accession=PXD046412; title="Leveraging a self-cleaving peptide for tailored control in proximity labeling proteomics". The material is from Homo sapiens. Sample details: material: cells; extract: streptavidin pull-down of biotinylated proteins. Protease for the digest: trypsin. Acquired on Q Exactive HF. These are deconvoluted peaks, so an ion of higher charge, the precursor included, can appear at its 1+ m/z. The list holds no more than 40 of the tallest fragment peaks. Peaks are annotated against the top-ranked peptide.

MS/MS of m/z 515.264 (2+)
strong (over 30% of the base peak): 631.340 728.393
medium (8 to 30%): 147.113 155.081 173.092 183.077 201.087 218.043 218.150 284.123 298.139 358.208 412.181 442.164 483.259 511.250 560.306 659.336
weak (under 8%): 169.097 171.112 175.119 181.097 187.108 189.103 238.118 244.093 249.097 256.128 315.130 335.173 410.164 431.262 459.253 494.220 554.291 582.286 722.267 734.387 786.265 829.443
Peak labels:
y1 +K: 147.113
y2 +A: 218.150
y4 +NV: 431.262
y5 +E: 560.306
y6 +A: 631.340
y7 +P: 728.393
y8 +T: 829.443
b2 +EA: 201.087
b2-H2O: 183.077
b3-H2O: 284.123
a2: 173.092
PA internal: 169.097
VA internal: 171.112
EN internal: 244.093
PAE internal: 298.139
AEN internal: 315.130
PAEN internal: 412.181
PAENV internal: 511.250
PAENVA internal: 582.286
Candidates, best first: {"EATPAENVAK": "99%"}
PTMs: none; Formula: C43H72N12O17; Calculated monoisotopic mass: 1028.5138 Da; Share of listed intensity explained: 68%; Source protein: FAST kinase domain-containing protein 5, mitochondrial (FASTKD5, Q7L8L6); Residues: 606-615; Neutral mass: 1028.513 Da